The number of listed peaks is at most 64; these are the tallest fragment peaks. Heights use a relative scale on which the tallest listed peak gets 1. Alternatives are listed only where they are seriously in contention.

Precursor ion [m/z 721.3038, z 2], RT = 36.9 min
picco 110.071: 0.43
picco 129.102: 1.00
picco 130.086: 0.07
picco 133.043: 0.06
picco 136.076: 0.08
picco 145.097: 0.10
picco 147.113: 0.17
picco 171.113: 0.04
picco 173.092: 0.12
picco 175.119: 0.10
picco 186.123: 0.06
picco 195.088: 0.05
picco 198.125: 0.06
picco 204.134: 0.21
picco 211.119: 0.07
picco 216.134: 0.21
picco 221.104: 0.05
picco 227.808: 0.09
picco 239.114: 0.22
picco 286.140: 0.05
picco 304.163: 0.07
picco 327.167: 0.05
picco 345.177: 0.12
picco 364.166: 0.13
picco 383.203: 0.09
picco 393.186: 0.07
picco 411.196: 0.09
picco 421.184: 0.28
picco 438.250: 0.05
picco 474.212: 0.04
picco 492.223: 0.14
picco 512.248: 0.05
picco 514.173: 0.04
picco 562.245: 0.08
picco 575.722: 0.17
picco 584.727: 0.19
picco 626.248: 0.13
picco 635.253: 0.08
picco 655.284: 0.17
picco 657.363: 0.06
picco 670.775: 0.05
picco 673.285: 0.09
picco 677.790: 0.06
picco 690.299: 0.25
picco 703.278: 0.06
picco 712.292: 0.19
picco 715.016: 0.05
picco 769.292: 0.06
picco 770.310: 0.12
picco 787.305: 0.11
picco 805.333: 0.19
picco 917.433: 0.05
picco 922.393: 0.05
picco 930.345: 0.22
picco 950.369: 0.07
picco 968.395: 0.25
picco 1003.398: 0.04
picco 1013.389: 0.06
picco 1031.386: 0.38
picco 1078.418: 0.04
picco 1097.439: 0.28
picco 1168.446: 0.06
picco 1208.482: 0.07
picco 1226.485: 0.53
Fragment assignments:
- y1 +R, 175.12
- y2 +E, 304.16
- y4 +EE, 562.25
- y5 +Q, 690.30
- y6 +D, 805.33
- y7 +Y, 968.40
- y8 +E, 1097.44
- y9 +E, 1226.49
- y10^2+ +K, 677.79
- b2 +SK, 216.13
- b3 +E, 345.18
- y5-17, 673.29
- y9-18, 1208.48
- b2-18, 198.13
- b3-18, 327.17
- Y immonium, 136.08
Top hit: SKEEYDQEEER
Confidence: almost certain, 99%
Mods: none
Chemical formula: C58H88N16O27
Error: -5.2 ppm
Share of listed intensity explained: 29%
Bond coverage: 9 of 10
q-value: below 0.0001
Species: Mus musculus
Stretches of unproven order: none

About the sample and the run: Sample source (organism): Mus musculus. Proteolytic enzyme: trypsin. The instrument in this experiment was Orbitrap Exploris 480; ions were fragmented by HCD.